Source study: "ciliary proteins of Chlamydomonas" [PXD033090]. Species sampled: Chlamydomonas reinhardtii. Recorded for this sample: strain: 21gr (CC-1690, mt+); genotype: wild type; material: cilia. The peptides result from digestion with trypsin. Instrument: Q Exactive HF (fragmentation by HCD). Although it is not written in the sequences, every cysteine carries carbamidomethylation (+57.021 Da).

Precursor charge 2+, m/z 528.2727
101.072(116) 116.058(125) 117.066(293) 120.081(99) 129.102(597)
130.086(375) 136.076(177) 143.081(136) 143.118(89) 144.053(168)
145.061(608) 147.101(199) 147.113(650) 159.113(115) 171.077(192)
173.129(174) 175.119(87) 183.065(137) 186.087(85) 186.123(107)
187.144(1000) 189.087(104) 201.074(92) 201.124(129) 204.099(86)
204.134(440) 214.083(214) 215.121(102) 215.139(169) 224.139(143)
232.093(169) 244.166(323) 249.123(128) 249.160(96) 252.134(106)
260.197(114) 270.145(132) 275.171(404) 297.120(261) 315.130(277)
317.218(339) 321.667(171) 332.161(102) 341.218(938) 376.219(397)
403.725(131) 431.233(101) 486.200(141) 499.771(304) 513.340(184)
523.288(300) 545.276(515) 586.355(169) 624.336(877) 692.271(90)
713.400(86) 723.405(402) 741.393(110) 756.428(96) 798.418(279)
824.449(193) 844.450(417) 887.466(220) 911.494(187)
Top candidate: SGSTVTFTAGK (0.99)
Mods: none
Share of listed intensity explained: 42%
Backbone bonds with an ion: 9 of 10
Protein's organism: Chlamydomonas reinhardtii
Observed mass: 1054.531 Da
Identified fragments: y1 = 147.11, y2 = 204.13, y3 = 275.17, y4 = 376.22, y5 = 523.29, y6 = 624.34, y7 = 723.41, y8 = 824.45, b2 = 145.06, b3 = 232.09, y1-H2O = 129.10, y1-NH3 = 130.09, y2-H2O = 186.12, y8-H2O²⁺ = 403.73, b3-H2O = 214.08, b4-H2O = 315.13, a2 = 117.07, a3 = 204.10, imm. F = 120.08